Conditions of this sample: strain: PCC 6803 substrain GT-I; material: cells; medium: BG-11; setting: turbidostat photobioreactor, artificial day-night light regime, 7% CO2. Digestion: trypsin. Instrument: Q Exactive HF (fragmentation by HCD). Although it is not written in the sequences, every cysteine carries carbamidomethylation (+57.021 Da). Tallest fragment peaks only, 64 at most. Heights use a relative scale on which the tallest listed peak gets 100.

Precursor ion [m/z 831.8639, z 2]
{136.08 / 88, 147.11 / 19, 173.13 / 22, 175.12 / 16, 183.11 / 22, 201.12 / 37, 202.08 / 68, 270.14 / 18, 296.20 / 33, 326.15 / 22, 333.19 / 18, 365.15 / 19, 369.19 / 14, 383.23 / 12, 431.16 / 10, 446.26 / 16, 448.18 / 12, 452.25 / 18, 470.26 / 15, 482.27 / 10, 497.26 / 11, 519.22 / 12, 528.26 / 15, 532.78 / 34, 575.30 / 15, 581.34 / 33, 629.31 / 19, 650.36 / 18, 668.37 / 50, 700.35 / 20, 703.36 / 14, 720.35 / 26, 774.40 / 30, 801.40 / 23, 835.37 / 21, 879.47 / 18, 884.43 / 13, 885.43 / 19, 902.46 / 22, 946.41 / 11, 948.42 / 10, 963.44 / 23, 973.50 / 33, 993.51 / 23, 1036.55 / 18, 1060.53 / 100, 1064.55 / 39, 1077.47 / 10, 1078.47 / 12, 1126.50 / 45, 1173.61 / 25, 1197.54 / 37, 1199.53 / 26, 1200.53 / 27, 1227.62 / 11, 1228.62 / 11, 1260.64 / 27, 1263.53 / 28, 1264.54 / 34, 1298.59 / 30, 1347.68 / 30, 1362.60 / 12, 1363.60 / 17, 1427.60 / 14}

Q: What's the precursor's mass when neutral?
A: Mass (neutral) 1661.713 Da, computed as (m/z − 1.00728) × 2.

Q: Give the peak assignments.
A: y1 +K (147.11); y2 +W (333.19); y5 +CNL (720.35); y6 +D (835.37); y7 +Q (963.44); y8 +Y (1126.50); y9 +A (1197.54); y10 +T (1298.59); b2 +SN (202.08); b3 +Y (365.15); y7-NH3 (946.41); b4-H2O (448.18); b5-H2O (519.22); imm Y (136.08)

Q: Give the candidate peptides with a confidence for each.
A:
- SNYTAYQDCNLWK - 99%
Apparently also in the isolation window: VTLSSISAQAQEGELK (2+, m/z 830.94): b2 (201.12); y4 (446.26); y5 (575.30); y6 (703.36); y7 (774.40); y8 (902.46); y9 (973.50); y10 (1060.53); y11 (1173.61); y12 (1260.64); y13 (1347.68)